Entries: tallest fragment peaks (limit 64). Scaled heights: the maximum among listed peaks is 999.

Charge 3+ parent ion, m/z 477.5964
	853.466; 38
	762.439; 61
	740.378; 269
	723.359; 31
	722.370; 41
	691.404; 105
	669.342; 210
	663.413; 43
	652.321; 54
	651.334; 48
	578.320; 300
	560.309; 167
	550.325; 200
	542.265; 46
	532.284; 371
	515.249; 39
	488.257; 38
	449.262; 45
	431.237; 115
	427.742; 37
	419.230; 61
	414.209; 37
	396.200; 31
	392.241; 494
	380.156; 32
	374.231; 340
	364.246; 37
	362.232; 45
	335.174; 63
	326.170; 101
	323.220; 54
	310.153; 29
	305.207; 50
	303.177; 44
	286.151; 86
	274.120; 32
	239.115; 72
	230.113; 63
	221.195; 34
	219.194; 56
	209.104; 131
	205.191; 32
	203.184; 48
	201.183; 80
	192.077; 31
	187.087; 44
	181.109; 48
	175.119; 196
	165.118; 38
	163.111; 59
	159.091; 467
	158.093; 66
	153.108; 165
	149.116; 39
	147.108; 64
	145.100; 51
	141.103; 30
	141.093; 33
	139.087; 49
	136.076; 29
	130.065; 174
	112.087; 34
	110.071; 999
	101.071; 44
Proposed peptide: (+304.21)-SWIAHTQQR
Probability correct: 0.99
Modifications: an iTRAQ 8-plex tag on the N-terminus
Elemental formula: C56[13C]7H99N20[15N]O17
Matched intensity: 73%
Measured neutral mass: 1429.767 Da
Order not shown by the fragments: none
What each peak is: 101.071 immonium Q; 110.071 immonium H; 112.087 immonium R-NH3; 158.093 y1-NH3; 159.091 immonium W; 175.119 y1; 181.109 internal AH-CO; 209.104 internal AH; 230.113 internal TQ; 239.115 internal HT; 286.151 y2-NH3; 303.177 y2; 310.153 internal AHT; 326.170 y5-H2O++; 335.174 y5++; 364.246 a1; 392.241 b1; 414.209 y3-NH3; 431.237 y3; 515.249 y4-NH3; 532.284 y4; 550.325 a2; 560.309 b2-H2O; 578.320 b2; 651.334 y5-H2O; 652.321 y5-NH3; 663.413 a3; 669.342 y5; 691.404 b3; 722.370 y6-H2O; 723.359 y6-NH3; 740.378 y6; 762.439 b4; 853.466 y7

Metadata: Sample species: Capra hircus. The sample: strain: Anhui white goat; material: ovary; itraq mix: prepubertal and pubertal ovaries. Enzyme used for proteolysis: trypsin. Mass spectrometer: Q Exactive HF.